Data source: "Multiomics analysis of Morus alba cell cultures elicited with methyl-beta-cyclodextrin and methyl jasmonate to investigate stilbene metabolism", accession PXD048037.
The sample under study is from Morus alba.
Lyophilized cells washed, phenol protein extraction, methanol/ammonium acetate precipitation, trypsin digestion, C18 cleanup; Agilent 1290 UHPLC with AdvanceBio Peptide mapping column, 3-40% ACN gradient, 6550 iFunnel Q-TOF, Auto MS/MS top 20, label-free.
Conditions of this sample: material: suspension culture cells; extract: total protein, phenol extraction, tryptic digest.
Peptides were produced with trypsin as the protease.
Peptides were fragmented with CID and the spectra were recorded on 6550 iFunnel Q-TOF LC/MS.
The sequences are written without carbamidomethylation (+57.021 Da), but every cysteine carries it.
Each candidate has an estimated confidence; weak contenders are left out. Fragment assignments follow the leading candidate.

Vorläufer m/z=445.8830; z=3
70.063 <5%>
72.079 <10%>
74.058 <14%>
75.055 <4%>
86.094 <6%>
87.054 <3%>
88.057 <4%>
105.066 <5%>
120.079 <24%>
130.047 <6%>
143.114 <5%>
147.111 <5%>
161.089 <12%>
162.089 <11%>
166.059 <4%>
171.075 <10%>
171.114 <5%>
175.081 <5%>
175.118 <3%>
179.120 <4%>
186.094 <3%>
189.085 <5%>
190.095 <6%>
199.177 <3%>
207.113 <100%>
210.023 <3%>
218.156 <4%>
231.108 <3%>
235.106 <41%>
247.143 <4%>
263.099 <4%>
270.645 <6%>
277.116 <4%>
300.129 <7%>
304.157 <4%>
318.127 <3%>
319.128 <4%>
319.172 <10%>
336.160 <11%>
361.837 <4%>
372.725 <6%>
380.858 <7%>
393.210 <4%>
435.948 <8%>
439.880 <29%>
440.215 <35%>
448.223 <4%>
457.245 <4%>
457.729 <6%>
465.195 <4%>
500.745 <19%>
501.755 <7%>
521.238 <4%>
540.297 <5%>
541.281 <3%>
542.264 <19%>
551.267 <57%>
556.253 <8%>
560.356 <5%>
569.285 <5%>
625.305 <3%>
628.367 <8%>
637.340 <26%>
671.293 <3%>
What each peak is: no assignments
Top hit: not identified